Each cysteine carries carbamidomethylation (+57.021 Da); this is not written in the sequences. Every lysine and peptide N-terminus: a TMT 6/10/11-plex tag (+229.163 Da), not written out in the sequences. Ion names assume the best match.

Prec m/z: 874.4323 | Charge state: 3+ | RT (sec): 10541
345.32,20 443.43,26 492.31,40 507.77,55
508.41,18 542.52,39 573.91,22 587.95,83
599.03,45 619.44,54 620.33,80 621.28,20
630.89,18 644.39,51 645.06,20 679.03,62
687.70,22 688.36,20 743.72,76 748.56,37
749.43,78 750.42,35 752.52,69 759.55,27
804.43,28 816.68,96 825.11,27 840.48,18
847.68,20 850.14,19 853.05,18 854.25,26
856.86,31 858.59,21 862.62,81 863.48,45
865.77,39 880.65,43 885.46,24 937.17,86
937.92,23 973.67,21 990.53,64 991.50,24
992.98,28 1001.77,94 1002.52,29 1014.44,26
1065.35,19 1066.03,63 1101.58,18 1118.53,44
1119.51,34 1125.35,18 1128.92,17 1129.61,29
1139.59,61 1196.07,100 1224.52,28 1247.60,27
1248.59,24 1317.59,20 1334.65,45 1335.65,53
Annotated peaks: 1196.07: b17^2, 816.68: b11^2, 1001.77: b14^2 or y16^2, 937.17: b13^2, 587.95: b7^2, 862.62: y7, 620.33: y5, 749.43: y6, 752.52: b10^2, 990.53: y8, 507.77: b6^2, 619.44: b3, 644.39: b8^2, 1334.65: y11, 863.48: y7 iso1, 1118.53: y9, 880.65: b12^2, 492.31: y4, 748.56: b4, 750.42: y6 iso1, 1119.51: y9 iso1, 804.43: y13^2, 1224.52: b18^2, 1247.60: y10, 443.43: b5^2, 1014.44: b6, 885.46: b5, 991.50: y8 iso1, 1248.59: y10 iso1, 937.92: y15^2, 687.70: b9^2, 621.28: y5 iso1, 345.32: y3, 1101.58: y9-17
Proposed peptide: FLEEHECLSEQQLEQFLGR [99%]
Calculated mass: 2620.2794 Da | Intensity explained: 64% | Bond coverage: 16 of 18 | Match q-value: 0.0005 | Species: Homo sapiens | Measured neutral mass: 2620.275 Da

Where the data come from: Taxon: Homo sapiens. Sample details: run type: fraction series; strain: Jurkat; material: cells; health: T-cell acute lymphoblastic leukemia cell line; time: 4 hours; tmt channels: vehicle (DMSO) x3, ALV1 1 µM, ALV2 1 µM; fraction: 2. enzyme=trypsin. MS instrument: Orbitrap Fusion Lumos | fragmentation: CID. Fragment masses are of low resolution, good to about 0.5 m/z.